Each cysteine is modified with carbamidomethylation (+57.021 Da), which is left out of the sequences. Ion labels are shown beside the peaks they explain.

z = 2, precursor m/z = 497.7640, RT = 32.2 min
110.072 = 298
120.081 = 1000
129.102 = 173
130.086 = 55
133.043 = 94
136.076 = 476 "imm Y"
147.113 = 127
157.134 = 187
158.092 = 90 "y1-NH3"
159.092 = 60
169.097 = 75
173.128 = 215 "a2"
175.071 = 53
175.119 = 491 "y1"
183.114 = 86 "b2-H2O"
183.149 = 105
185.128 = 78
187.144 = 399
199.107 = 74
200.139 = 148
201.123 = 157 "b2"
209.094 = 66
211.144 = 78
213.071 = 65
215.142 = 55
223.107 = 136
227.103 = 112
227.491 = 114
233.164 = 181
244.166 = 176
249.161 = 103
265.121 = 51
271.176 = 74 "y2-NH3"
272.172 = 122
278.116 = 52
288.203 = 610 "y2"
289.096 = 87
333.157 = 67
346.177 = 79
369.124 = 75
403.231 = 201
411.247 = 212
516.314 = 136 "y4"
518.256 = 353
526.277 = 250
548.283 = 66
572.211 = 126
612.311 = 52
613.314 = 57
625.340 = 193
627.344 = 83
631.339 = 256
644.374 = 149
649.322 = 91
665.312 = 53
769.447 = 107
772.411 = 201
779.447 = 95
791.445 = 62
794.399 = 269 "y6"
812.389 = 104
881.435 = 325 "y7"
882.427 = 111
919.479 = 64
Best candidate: LSDYEVIR, probability 0.80 or LSYDEVIR, probability 0.20
Measured neutral mass: 993.513 Da
Another precursor seems to contribute: CPENAFFVDHVR (3+), giving 411.247 is y3 | 526.277 is y4 | 572.211 is b5 | 625.340 is y5 | 772.411 is y6 | 919.479 is y7

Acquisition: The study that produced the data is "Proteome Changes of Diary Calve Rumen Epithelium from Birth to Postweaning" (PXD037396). The biological material was derived from Bos taurus. Experimental condition: strain: Holstein; material: rumen epithelium. Enzyme: trypsin. Instrument: Q Exactive HF (fragmentation by HCD).